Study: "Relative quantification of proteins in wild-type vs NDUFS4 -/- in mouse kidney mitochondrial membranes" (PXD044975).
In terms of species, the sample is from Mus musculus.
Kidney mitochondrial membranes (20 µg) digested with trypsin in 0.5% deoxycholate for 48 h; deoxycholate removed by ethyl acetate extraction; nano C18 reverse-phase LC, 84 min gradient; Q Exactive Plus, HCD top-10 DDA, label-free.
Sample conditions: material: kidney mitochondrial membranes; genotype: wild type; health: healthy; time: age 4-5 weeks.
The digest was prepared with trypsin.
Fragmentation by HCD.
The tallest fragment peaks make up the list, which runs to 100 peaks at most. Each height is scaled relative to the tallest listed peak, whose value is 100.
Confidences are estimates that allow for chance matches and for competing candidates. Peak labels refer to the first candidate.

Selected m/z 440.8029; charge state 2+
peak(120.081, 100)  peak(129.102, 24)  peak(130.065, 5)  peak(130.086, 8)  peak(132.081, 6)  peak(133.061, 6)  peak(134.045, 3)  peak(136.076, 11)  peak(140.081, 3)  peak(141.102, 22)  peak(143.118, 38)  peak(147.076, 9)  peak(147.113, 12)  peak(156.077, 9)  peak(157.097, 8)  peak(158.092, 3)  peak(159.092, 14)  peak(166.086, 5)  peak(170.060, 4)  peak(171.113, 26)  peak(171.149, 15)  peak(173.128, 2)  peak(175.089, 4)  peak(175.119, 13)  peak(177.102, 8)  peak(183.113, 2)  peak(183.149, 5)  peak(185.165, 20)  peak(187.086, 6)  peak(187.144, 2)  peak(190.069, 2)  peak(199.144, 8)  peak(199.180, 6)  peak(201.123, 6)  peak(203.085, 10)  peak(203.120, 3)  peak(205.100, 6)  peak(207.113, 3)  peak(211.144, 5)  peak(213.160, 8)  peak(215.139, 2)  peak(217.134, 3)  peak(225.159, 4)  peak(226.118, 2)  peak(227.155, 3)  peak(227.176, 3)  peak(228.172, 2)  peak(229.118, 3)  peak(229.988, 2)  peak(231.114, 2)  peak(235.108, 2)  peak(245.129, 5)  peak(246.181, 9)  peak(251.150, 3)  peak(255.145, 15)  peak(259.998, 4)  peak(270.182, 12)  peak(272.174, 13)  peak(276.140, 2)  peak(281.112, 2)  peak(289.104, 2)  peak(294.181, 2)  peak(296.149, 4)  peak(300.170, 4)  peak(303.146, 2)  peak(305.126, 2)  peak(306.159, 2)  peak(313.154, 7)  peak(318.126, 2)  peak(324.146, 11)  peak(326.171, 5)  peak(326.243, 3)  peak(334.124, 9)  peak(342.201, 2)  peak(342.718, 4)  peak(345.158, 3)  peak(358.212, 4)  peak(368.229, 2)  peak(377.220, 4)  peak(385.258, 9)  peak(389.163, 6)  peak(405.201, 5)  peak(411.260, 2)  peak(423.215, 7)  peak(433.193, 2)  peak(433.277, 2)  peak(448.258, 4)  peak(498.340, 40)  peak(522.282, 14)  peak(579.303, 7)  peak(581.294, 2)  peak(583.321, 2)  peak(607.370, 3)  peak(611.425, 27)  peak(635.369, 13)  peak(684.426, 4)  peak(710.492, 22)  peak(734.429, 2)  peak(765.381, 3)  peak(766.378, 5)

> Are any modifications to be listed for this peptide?
Modifications to report: none.

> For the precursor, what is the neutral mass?
That works out to 879.591 Da: (m/z − 1.00728) × 2.

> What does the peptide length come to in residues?
It contains 8 residues.

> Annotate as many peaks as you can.
175.119: y1 +R; 272.174: y2 +P; 385.258: y3 +L; 498.340: y4 +I; 611.425: y5 +I; 710.492: y6 +V; 171.113: b2 +AV; 270.182: b3 +V; 158.092: y1-NH3; 255.145: y2-NH3; 368.229: y3-NH3; 143.118: a2; 326.243: internal-VII

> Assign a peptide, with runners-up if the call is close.
  AVVIILPR, 99%

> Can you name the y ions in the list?
y1, y2, y3, y4, y5 and y6.